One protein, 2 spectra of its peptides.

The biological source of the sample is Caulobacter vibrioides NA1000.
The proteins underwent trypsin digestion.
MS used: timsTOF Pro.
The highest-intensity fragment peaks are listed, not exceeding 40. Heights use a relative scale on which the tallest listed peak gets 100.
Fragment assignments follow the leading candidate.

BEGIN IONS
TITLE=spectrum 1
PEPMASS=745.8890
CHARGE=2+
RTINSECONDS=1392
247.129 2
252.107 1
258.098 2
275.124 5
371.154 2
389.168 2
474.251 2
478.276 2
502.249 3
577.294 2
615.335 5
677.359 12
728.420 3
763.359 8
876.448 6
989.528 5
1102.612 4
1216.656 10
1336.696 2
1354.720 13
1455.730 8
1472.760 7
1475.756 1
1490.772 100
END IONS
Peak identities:
247.13 a2
275.12 b2
371.15 b3-H2O
389.17 b3
478.28 internal-HNLL
502.25 b4
577.29 y5
615.34 b5
677.36 y12^2
728.42 b6
763.36 y7
876.45 y8
989.53 y9
1102.61 y10
1216.66 y11
1336.70 y12-NH3
1490.77 precursor
Suggested sequence: HHNLLIGETTAER
Assignment confidence: very strong, 99%
Could also be: nothing close

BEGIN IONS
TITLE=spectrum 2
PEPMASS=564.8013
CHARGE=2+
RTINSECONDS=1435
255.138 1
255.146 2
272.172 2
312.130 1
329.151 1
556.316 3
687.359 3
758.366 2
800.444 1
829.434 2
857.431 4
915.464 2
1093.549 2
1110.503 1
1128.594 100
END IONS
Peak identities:
255.15 y2-NH3
272.17 y2
312.13 b3-NH3
329.15 b3
556.32 y5
687.36 y6
758.37 b7
800.44 y7
829.43 a8
857.43 b8
915.46 y8
1128.59 precursor
Suggested sequence: GRDLMQGVPR
Assignment confidence: very strong, 99%
Could also be: nothing close

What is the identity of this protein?
Cell shape-determining protein MreB (mreB, A0A0H3C7V4).

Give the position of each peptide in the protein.
HHNLLIGETTAER (202-214), GRDLMQGVPR (237-246).

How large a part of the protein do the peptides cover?
Of 347 residues, they cover 23 (7%).